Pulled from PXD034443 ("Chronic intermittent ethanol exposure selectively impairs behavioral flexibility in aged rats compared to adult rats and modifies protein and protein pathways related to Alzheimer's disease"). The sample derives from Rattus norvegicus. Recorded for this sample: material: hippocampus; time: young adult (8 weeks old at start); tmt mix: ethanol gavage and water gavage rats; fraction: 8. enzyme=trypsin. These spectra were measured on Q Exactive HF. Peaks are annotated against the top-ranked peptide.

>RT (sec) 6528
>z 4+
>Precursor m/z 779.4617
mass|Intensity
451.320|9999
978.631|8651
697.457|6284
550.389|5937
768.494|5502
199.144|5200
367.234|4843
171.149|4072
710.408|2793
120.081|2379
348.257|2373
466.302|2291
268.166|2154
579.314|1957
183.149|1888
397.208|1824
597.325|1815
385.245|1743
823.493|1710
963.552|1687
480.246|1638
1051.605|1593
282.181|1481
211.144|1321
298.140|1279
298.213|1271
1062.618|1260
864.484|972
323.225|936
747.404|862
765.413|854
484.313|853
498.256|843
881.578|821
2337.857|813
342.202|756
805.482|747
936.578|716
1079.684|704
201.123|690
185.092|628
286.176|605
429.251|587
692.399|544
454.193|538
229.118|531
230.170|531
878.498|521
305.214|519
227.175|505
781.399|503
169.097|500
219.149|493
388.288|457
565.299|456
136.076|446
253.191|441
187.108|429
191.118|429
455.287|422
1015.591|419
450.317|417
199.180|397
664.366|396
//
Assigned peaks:
- 451.320: y1
- 550.389: y2
- 697.457: y3
- 768.494: y4
- 881.578: y5
- 978.631: y6
- 1079.684: y7
- 199.144: b2
- 298.213: b3
- 385.245: b4
- 484.313: b5
- 367.234: b4-H2O
- 466.302: b5-H2O
- 963.552: b10-H2O
- 1062.618: b11-H2O
- 171.149: a2
- 169.097: int PA
- 183.149: int PI-CO
- 187.108: int VS
- 199.180: int IL-CO
- 201.123: int VT
- 211.144: int PI
- 227.175: int IL
- 229.118: int EV
- 268.166: int VPA
- 282.181: int PIA
- 286.176: int VVS
- 298.140: int PAE
- 342.202: int LLD
- 397.208: int VPAE
- 429.251: int PIAF
- 455.287: int ILLD
- 498.256: int PAEVT
- 597.325: int PAEVTV
- 120.081: imm(F)
- 305.214: tag ion
Peptide call: VVVSVPAEVTVILLDIEGTTTPIAFVK(+304.21)
ID confidence: very likely, 90%
Molecular formula: C139[13C]7H245N29[15N]2O42
Theoretical neutral mass: 3113.8164 Da
Error: +0.4 ppm
Matched intensity: 77%
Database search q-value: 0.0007
Source protein: Enolase-phosphatase E1 (Enoph1, Q5PPH0)
Position in protein: 2-28
Taxon: Rattus norvegicus
Neutral mass: 3113.818 Da
Stretches of unproven order: P6-T20